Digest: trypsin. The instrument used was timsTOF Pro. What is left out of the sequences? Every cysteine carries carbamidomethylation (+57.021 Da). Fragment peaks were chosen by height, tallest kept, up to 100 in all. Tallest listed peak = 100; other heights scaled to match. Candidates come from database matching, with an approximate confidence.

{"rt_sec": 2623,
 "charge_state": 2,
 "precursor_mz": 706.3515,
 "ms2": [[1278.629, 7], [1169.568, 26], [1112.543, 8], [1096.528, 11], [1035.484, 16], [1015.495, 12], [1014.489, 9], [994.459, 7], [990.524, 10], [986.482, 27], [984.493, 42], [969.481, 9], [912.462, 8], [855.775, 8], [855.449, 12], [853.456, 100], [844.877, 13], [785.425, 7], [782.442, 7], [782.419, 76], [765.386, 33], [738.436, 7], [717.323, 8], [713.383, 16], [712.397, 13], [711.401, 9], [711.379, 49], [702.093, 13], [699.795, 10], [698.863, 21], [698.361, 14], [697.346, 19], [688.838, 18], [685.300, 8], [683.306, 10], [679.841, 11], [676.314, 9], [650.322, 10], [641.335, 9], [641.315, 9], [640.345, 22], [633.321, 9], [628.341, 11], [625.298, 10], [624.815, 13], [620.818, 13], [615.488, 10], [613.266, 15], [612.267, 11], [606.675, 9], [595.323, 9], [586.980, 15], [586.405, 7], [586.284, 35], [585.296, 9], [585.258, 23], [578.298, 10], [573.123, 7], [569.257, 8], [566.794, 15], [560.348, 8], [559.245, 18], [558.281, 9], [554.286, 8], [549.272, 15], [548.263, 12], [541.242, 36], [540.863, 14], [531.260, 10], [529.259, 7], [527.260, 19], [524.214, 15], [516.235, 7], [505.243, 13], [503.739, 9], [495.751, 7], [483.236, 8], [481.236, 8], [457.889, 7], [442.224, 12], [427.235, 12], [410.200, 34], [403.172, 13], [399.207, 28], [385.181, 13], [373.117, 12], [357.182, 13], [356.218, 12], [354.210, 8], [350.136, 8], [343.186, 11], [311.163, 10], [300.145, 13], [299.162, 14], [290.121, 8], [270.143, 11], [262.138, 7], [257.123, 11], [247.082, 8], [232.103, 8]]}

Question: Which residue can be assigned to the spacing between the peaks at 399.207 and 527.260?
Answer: The peaks are 128.053 apart, matching glutamine (Q) with residue mass 128.059.

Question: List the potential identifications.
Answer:
  ELGQMAAALQSHR 0.99

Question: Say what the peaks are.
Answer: 399.207 y3 | 410.200 b4-H2O | 427.235 y8^2+ | 527.260 y4 | 541.242 b5-H2O | 548.263 y10-NH3^2+ | 559.245 b5 | 585.296 y11^2+ | 612.267 b6-H2O | 613.266 b6-NH3 | 633.321 y12-NH3^2+ | 640.345 y5 | 683.306 b7-H2O | 697.346 parent-H2O^2+ | 711.379 y6 | 765.386 y7-NH3 | 782.419 y7 | 853.456 y8 | 984.493 y9 | 1112.543 y10 | 1169.568 y11

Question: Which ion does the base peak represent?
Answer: m/z 853.456 is identified as y8, representing the last 8 residues (AAALQSHR), charge 1+.

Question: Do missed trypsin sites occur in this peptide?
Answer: No missed cleavages.

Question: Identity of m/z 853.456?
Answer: m/z 853.456 is labelled y8, which refers to the last 8 residues (AAALQSHR), charge 1+.

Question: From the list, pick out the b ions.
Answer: b5.